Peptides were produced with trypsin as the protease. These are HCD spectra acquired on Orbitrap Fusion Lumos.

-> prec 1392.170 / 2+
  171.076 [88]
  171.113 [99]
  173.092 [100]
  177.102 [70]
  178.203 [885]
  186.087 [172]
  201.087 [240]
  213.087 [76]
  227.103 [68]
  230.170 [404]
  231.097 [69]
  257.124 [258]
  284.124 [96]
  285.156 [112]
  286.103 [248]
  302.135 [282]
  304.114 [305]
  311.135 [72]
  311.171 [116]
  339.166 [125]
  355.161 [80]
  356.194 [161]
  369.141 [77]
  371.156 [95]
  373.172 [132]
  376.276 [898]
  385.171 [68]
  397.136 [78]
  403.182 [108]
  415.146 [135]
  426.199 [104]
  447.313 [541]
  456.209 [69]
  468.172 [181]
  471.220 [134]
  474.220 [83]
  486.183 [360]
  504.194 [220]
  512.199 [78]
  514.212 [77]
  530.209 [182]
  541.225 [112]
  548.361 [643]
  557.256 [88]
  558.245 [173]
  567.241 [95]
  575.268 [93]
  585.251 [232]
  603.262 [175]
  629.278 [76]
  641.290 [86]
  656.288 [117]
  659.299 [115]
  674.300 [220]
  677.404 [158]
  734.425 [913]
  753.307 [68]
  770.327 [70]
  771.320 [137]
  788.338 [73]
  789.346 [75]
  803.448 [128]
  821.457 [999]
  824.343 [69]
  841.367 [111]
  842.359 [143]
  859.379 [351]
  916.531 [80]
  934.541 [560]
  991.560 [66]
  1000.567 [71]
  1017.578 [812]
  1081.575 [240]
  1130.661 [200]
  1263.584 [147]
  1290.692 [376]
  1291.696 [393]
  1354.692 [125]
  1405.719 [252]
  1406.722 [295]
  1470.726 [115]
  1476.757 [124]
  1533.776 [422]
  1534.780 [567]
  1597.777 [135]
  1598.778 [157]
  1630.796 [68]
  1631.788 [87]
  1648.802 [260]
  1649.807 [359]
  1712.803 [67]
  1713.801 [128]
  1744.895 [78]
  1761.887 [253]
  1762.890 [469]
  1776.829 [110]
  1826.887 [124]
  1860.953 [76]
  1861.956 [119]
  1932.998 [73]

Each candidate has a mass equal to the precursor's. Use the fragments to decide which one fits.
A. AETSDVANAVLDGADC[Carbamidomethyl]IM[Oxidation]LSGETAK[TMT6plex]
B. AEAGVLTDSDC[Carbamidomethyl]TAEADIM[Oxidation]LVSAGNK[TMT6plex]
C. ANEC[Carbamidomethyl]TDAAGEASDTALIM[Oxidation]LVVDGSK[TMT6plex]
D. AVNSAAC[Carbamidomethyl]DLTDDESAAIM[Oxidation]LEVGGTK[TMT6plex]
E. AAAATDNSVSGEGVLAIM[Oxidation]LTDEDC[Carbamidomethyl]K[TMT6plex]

Select A (AETSDVANAVLDGADC[Carbamidomethyl]IM[Oxidation]LSGETAK[TMT6plex]).

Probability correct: 99%
Peak assignments: internal VA (171.113) | a2 (173.092) | internal AN (186.087) | b2 (201.087) | internal ET-H2O (213.087) | intact tag (230.170) | internal ET (231.097) | internal ANA (257.124) | b3-H2O (284.124) | internal VAN (285.156) | internal TSD-H2O (286.103) | b3 (302.135) | internal TSD (304.114) | internal VANA (356.194) | b4-H2O (371.156) | internal SDVA (373.172) | y1 (376.276) | internal TSDV (403.182) | y2 (447.313) | b5-H2O (486.183) | b5 (504.194) | y3 (548.361) | a6 (575.268) | b6-H2O (585.251) | b6 (603.262) | b7-H2O (656.288) | b7 (674.300) | y4 (677.404) | y5 (734.425) | b8-H2O (770.327) | b8-NH3 (771.320) | b8 (788.338) | y6-H2O (803.448) | y6 (821.457) | b9-H2O (841.367) | b9-NH3 (842.359) | b9 (859.379) | y7-H2O (916.531) | y7 (934.541) | y8-CH4SO (1017.578) | y8 (1081.575) | y9-CH4SO (1130.661) | y10-CH4SO (1290.692) | y10-CH4SO isotope (1291.696) | y10 (1354.692) | y11-CH4SO (1405.719) | y11-CH4SO isotope (1406.722) | y12-CH4SO (1476.757) | y13-CH4SO (1533.776) | y13-CH4SO isotope (1534.780) | y13 (1597.777) | y13 isotope (1598.778) | y14-CH4SO (1648.802) | y14-CH4SO isotope (1649.807) | y14 (1712.803) | y14 isotope (1713.801) | y15-CH4SO (1761.887) | y15-CH4SO isotope (1762.890) | y16-CH4SO (1860.953) | y16-CH4SO isotope (1861.956)